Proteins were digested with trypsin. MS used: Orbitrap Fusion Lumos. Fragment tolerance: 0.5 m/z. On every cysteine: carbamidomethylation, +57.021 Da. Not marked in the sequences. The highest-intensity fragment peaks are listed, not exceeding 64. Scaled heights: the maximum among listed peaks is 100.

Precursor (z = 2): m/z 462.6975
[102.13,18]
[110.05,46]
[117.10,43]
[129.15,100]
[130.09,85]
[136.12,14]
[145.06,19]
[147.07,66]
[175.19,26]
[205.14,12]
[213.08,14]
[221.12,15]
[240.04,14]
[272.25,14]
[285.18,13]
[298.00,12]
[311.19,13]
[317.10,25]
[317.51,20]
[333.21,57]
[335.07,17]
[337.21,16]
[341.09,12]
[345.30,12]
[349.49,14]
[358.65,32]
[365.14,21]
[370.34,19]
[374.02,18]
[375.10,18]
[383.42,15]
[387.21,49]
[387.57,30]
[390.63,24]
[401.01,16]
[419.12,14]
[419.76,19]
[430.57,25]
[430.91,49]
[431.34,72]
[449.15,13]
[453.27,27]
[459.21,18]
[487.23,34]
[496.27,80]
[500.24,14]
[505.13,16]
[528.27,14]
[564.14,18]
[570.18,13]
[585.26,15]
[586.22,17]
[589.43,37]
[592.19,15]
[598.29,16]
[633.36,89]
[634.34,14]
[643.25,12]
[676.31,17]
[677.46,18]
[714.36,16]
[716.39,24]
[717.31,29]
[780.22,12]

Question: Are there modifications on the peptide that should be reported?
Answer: Yes. Modification list: oxidation on M3.

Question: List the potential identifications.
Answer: {"SGM(+15.99)HYGEK": "99%"}

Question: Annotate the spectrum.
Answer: 110.05 Imm-H; 117.10 a2+; 129.15 y1-H2O+; 136.12 Imm-Y; 145.06 b2+; 147.07 y1+; 333.21 y3+; 496.27 y4+; 592.19 b5+; 633.36 y5+; 634.34 y5+ isotope; 780.22 y6+